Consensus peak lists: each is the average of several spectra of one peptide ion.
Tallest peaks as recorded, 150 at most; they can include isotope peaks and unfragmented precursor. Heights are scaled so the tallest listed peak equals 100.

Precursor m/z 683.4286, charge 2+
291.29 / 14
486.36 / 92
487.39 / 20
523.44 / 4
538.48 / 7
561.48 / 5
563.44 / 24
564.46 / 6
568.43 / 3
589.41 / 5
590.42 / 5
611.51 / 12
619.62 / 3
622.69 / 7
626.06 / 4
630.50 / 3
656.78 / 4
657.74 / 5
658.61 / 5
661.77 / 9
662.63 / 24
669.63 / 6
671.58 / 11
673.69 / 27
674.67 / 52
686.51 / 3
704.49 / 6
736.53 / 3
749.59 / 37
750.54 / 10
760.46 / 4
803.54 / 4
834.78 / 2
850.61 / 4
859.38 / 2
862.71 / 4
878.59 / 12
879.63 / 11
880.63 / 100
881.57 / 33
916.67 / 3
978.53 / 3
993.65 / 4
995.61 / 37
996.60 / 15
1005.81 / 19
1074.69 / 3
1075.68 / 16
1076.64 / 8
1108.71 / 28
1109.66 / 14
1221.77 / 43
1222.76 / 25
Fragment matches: 291.29: y1, 486.36: b3, 487.39: b3 isotope, 563.44: y2, 564.46: y2 isotope, 589.41: a4, 662.63: y3, 674.67: precursor-H2O 2+, 686.51: b5-H2O, 704.49: b5, 749.59: y4, 750.54: y4 isotope, 803.54: b6, 862.71: y5-H2O, 880.63: y5, 881.57: y5 isotope, 978.53: y6-NH3, 995.61: y6, 996.60: y6 isotope, 1075.68: b7, 1076.64: b7 isotope, 1108.71: y7, 1109.66: y7 isotope
Top hit: (itraq4)-LIDMSVK(itraq4)K(itraq4)
ID confidence: 0.99
PTMs: an iTRAQ 4-plex tag on the N-terminus, an iTRAQ 4-plex tag on K7 and an iTRAQ 4-plex tag on K8 | Calculated mass: 1364.8427 Da | Backbone bonds with an ion: 7 of 7 | Protein match: ATP synthase subunit delta, chloroplastic (ATPD, Q9SSS9) | Location: 209-216

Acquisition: The origin of the sample is Arabidopsis thaliana. Fragmentation | CID. MS2 resolution: low (0.5 m/z tolerance).